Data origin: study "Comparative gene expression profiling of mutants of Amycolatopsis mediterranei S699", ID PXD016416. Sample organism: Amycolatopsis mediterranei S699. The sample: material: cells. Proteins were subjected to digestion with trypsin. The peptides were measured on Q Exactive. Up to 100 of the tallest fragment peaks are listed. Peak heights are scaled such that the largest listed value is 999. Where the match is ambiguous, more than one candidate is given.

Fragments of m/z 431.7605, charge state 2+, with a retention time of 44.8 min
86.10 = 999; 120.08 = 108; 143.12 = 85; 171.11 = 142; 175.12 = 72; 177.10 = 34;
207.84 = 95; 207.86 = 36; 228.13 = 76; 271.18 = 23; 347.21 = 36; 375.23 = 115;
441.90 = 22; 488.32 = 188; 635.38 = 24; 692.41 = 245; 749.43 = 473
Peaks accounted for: 175.12 is y(1)+ +R; 375.23 is y(3)+ +SL; 488.32 is y(4)+ +L; 635.38 is y(5)+ +F; 692.41 is y(6)+ +G; 749.43 is y(7)+ +G; 171.11 is b(2)+ +LG; 228.13 is b(3)+ +G; 271.18 is y(2)-NH3+; 143.12 is a(2)+; 86.10 is imm(L/I); 120.08 is imm(F)
Peptide candidates:
1. LGGFLSLR (99%)
Precursor error: -0.9 ppm
Backbone bonds with an ion: 6 of 7
Measured neutral mass: 861.506 Da
Order not fixed by the main ion series: S6-L7